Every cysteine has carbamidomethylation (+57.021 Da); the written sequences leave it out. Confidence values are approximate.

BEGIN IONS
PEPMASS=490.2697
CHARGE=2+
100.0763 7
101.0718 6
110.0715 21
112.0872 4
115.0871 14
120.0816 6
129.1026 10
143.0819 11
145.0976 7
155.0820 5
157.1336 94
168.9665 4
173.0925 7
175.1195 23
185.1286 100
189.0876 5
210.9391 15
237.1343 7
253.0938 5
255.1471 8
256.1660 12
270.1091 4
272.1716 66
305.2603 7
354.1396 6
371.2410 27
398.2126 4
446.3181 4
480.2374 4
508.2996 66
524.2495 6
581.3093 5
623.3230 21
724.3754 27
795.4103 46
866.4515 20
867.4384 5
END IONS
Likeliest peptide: LAATDHVPR (0.99)
Mods: none
Formula: C42H70N14O13
Share of listed intensity explained: 87%
Cleavages seen: 8 of 8
Neutral mass: 978.525 Da
Order not shown by the fragments: none
Marked peaks: 185.1286: b2 | 157.1336: a2 | 508.2996: y4 | 272.1716: y2 | 795.4103: y7 | 724.3754: y6 | 371.2410: y3 | 175.1195: y1 | 110.0715: H immonium | 623.3230: y5 | 866.4515: y8 | 115.0871: AA-28 internal | 256.1660: b3 | 143.0819: AA internal | 255.1471: y2-17 | 237.1343: HV internal | 145.0976: AT-28 internal | 173.0925: AT internal | 354.1396: TDH internal | 155.0820: AT-18 internal | 253.0938: DH internal | 112.0872: R-17 immonium | 398.2126: y7^2

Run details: Sample: Cupriavidus necator H16. Recorded for this sample: strain: Re2058/pCB113 (derived from H16); material: promoter pull-down eluate from crude protein extract; medium: mineral salts medium with canola oil and urea; treatment: promoter DNA pull-down. Proteolysis was carried out with trypsin. Spectrometer: Q Exactive HF. Multiply charged fragments may be listed at their singly charged m/z, since the data were charge-deconvoluted.